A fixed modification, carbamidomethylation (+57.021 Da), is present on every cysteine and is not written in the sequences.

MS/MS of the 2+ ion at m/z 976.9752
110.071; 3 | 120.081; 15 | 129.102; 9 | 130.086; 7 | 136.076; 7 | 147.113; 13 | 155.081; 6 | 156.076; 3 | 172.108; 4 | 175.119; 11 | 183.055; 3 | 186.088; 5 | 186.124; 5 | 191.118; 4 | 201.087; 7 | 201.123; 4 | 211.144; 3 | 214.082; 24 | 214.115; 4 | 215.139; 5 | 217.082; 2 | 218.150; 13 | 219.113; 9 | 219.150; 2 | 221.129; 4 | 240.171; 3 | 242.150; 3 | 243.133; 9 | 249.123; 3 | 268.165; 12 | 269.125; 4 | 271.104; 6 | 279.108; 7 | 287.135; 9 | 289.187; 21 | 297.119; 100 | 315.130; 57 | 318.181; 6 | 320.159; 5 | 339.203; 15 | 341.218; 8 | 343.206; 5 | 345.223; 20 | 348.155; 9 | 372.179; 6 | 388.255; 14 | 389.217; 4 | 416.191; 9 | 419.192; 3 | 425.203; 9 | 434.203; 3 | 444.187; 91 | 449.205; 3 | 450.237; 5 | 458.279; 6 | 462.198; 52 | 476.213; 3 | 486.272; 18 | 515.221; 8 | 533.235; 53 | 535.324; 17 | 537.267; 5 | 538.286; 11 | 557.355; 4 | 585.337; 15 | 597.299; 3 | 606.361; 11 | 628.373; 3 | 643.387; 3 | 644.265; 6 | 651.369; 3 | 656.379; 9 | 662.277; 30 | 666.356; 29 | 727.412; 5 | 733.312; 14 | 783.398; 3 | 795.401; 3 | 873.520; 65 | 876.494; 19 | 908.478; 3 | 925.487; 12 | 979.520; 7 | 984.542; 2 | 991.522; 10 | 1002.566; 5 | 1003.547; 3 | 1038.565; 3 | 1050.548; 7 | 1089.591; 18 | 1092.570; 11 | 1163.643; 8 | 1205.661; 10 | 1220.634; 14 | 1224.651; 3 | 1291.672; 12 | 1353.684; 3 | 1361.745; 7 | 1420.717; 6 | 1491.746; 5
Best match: (fo)-GQTFAEAMSEPGLAFVAAK - high, 90%
Mods: formylation on the N-terminus; Elemental formula: C87H133N21O28S; Precursor error: +0.5 ppm; Share of listed intensity explained: 71%; Backbone bonds with an ion: 15 of 18; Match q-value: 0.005; Precursor neutral mass: 1951.936 Da; Stretches of unproven order: G1-Q2, P11-L13
Identified fragments: {"147.113": "y1", "218.150": "y2", "289.187": "y3", "388.255": "y4", "535.324": "y5", "606.361": "y6", "873.520": "y9", "1002.566": "y10", "1089.591": "y11", "1220.634": "y12", "1291.672": "y13", "1420.717": "y14", "1491.746": "y15", "214.082": "b2", "315.130": "b3", "462.198": "b4", "533.235": "b5", "662.277": "b6", "733.312": "b7", "129.102": "y1-H2O", "130.086": "y1-NH3", "201.123": "y2-NH3", "984.542": "y10-H2O", "297.119": "b3-H2O", "444.187": "b4-H2O", "515.221": "b5-H2O", "644.265": "b6-H2O", "186.088": "a2", "287.135": "a3", "434.203": "a4", "155.081": "int PG", "191.118": "int FA-CO", "201.087": "int AE", "217.082": "int SE", "219.113": "int FA", "221.129": "int TF-CO", "242.150": "int GLA", "249.123": "int TF", "268.165": "int PGL", "318.181": "int AFV", "320.159": "int TFA", "339.203": "int PGLA", "348.155": "int FAE", "389.217": "int GLAF", "419.192": "int FAEA", "449.205": "int TFAE", "486.272": "int PGLAF", "585.337": "int PGLAFV", "120.081": "Imm-F"}

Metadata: The study's record names Spodoptera frugiperda and Trichoplusia ni. Sample details: strain: Sf21; material: cells; extract: tryptic peptides, high pH reversed-phase prefractionated; method: MaxQuant Andromeda peak list, HCD FTMS. enzyme=trypsin. The software merged each recognised isotope cluster into one peak at charge 1.